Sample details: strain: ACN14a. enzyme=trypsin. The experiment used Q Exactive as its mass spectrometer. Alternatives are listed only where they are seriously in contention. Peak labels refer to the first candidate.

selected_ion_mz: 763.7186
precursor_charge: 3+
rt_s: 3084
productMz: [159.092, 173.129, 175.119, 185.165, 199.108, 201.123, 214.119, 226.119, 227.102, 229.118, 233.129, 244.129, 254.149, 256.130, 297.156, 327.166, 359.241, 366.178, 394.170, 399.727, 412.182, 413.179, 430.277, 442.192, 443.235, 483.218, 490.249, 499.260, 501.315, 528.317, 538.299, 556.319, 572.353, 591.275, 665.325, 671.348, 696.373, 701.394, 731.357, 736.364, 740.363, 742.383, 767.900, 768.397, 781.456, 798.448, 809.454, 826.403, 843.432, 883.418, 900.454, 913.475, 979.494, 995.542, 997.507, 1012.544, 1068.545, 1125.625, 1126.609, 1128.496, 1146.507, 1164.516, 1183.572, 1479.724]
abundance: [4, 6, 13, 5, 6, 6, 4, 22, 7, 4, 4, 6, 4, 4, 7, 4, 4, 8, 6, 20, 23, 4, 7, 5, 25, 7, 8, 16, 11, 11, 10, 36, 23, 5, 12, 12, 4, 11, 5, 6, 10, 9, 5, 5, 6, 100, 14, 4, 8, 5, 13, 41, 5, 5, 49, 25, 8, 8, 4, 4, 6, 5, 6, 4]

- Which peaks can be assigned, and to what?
  175.119	y1 +R
359.241	y3 +AL
430.277	y4 +A
501.315	y5 +A
572.353	y6 +A
701.394	y7 +E
798.448	y8 +P
399.727	y8^2
913.475	y9 +D
1012.544	y10 +V
1125.625	y11 +I
244.129	b3 +GSV
1164.516	b12
226.119	b3-H2O
591.275	b6-H2O
1146.507	b12-H2O
199.108	int PE-CO
214.119	int AAA
227.102	int PE
256.130	int TGP

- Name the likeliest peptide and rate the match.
  GSVYTTGPDGTQIVDPEAAAALR 99%